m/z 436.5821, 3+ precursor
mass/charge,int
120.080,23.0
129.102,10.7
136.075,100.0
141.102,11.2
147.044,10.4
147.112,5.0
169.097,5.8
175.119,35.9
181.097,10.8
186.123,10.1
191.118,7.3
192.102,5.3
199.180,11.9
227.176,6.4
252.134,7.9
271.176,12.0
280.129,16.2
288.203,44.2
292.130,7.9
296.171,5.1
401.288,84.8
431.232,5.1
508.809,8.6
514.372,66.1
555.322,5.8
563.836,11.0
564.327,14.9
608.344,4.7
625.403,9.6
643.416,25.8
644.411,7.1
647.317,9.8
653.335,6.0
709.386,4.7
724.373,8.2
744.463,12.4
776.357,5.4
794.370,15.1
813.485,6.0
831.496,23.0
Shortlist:
#1 YQK(cam)STELLIR (0.75)
#2 (cam)-YQKSTELLIR (0.15)
Same sequence; the site is what is uncertain.
Neutral mass: 1306.724 Da
Fragment ions (first sequence): immonium Y at 136.075, y1 at 175.119, int. LL-CO at 199.180, int. LL at 227.176, y2-NH3 at 271.176, y2 at 288.203, b2 at 292.130, y3 at 401.288, y8^2+ at 508.809, y4 at 514.372, y9-H2O^2+ at 563.836, y9-NH3^2+ at 564.327, y5-H2O at 625.403, y5 at 643.416, b5-H2O at 647.317, y6 at 744.463, b6-H2O at 776.357, b6 at 794.370, y7-H2O at 813.485, y7 at 831.496

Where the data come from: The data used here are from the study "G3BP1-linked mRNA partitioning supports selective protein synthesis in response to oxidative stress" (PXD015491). Organism: Homo sapiens. The study asks how the stress granule nucleator G3BP1 partitions mRNAs and proteins under arsenite-induced oxidative stress in prostate cancer PC-3 cells. For proteomics, APEX proximity labelling compared heavy SILAC cells expressing APEX-G3BP1 with light SILAC cells expressing empty APEX vector, with or without arsenite. Biotinylated proteins were pulled down with streptavidin and the light and heavy samples were mixed per run. Recorded for this sample: strain: PC-3; material: cells; extract: streptavidin pull-down of APEX-biotinylated proteins; silac mix: light empty-vector APEX control and heavy APEX-G3BP1. Cleavage enzyme: trypsin. For these measurements the instrument was Orbitrap Fusion Lumos and fragmentation was done by HCD.